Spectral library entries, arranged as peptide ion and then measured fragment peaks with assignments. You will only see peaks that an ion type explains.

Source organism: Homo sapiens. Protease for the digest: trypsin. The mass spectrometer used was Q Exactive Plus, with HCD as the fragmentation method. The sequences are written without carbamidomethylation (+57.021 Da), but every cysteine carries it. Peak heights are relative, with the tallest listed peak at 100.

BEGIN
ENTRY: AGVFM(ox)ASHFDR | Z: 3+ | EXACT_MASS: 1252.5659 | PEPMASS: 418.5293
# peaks
[110.071 12.2] imm(H);
[120.081 100.0] imm(F);
[129.066 15.9] b2;
[175.119 27.8] y1;
[200.140 26.7] a3;
[437.219 8.7] y3;
[440.192 14.6] y7 2+;
[481.730 22.1] y8-CH4SO 2+;
[513.725 32.6] y8 2+;
[574.272 15.3] y4;
[591.771 12.1] y10 2+;
[661.308 20.6] y5;
[732.339 45.3] y6;
[815.383 9.1] y7-CH4SO;
[879.385 11.2] y7
END
Confidence in the match: near certain, 99%